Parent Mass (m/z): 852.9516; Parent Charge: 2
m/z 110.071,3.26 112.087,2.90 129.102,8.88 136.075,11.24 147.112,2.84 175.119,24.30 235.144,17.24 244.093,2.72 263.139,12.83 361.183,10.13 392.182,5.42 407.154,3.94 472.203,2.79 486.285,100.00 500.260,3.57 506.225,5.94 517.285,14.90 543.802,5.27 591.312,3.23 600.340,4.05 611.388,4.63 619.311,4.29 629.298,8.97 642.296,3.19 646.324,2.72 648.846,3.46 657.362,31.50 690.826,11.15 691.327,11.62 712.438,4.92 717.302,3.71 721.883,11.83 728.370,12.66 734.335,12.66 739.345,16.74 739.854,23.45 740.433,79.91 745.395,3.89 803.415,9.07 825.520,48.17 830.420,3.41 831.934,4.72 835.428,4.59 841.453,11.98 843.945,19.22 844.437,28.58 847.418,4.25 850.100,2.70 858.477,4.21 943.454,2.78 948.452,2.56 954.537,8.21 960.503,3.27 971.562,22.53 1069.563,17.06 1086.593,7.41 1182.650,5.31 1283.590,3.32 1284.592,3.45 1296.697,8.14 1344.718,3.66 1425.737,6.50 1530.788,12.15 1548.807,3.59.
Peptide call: VYENLDLLVERGER
Est. probability: 99%
Next best: none close
Molecular formula: C74H121N21O25 | Theoretical neutral mass: 1703.8842 Da | Precursor error: +2.6 ppm | Backbone bonds with an ion: 12 of 13 | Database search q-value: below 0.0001 | Protein match: ABC transporter related (Amuc_0996, B2UQT9) | Position in protein: 331-344 | Observed mass: 1703.889 Da | Order taken from the database: G12-E13
Assignments: y1 175.12; y3 361.18; y4 517.29; y5 646.32; y6 745.40; y7 858.48; y8 971.56; y8++ 486.29; y9 1086.59; y9++ 543.80; y10++ 600.34; y11++ 657.36; y12++ 721.88; y13++ 803.42; b2 263.14; b3 392.18; b4 506.23; b5 619.31; b6 734.34; b7 847.42; b8 960.50; b11 1344.72; b13 1530.79; y4-NH3 500.26; y5-NH3 629.30; y6-NH3 728.37; y7-NH3 841.45; y8-NH3 954.54; y9-NH3 1069.56; y10-NH3 1182.65; y11-NH3 1296.70; y11-NH3++ 648.85; y12-NH3 1425.74; b6-NH3 717.30; a2 235.14; a5 591.31; precursor-H2O++ 843.95; precursor-NH3++ 844.44; internal EN 244.09; internal YEN 407.15; internal ENLD 472.20; immonium R-NH3 112.09; immonium Y 136.08

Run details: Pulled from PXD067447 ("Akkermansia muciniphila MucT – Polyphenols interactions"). Species sampled: Akkermansia muciniphila ATCC BAA-835. Conditions of this sample: strain: MucT (ATCC BAA-835); material: cells; medium: basal medium; treatment: vehicle control; time: 21 h. The peptides result from digestion with trypsin. Fragmentation was carried out by HCD, with Orbitrap Exploris 480 as the instrument.